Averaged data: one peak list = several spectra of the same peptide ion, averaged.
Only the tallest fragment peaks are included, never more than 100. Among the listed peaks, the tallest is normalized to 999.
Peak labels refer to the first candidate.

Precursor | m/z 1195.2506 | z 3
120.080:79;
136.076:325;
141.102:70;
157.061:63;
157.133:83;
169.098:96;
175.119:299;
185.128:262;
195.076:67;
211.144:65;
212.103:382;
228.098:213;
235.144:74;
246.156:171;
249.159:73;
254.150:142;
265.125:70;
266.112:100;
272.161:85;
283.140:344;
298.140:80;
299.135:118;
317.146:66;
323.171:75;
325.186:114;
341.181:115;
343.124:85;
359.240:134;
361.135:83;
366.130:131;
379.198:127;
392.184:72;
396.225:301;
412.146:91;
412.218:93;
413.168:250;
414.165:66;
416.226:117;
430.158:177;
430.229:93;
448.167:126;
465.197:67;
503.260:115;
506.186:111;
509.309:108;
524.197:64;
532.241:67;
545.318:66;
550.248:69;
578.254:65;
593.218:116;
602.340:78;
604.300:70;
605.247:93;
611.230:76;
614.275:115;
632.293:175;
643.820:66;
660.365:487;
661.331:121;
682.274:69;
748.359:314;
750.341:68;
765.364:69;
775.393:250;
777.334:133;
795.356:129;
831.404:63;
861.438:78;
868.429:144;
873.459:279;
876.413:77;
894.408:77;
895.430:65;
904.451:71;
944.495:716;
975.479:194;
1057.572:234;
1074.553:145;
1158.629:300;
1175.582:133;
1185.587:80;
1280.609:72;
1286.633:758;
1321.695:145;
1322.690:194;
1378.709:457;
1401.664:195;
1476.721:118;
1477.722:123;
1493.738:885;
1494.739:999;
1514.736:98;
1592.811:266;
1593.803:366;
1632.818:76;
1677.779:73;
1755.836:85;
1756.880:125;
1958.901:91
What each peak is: y1 +R = 175.119, y4 +PSG = 416.226, y5 +S = 503.260, y6 +T = 604.300, y7 +G = 661.331, y8 +S = 748.359, y9 +I = 861.438, y10 +N = 975.479, y11 +V = 1074.553, y13 +PD = 1286.633, y13++ = 643.820, y14 +D = 1401.664, y15 +I = 1514.736, y16 +Y = 1677.779, b2 +NP = 212.103, b3 +A = 283.140, b4 +L = 396.225, b5 +I = 509.309, b8 +TM[Oxidation]F = 904.451, b2-NH3 = 195.076, b3-H2O = 265.125, b3-NH3 = 266.112, b4-NH3 = 379.198, b15-H2O++ = 831.404, b17-H2O++ = 895.430, int. YID = 392.184, Imm-F = 120.080, Imm-Y = 136.076
Shortlist: {"NPALITM[Oxidation]FDR[Deamidated]PTFSAGAVYIDPDVNISGTSPSGR": "very likely", "N[Deamidated]PALITM[Oxidation]FDRPTFSAGAVYIDPDVNISGTSPSGR": "long shot"}
Mods: oxidation on M7 and citrullination on R10
Formula: C157H243N41O53S
Explained intensity: 29%
Bonds covered: 18 of 33
From protein: Long-chain fatty acid transport protein (fadL, P10384)
Position in protein: 58-91
Taxon: Escherichia coli
Order not fixed by the main ion series: N1-P2, T6-F8, D9-V18, P22-D23, P31-G33

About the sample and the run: Derived from Escherichia coli. The peptide ions were fragmented by HCD.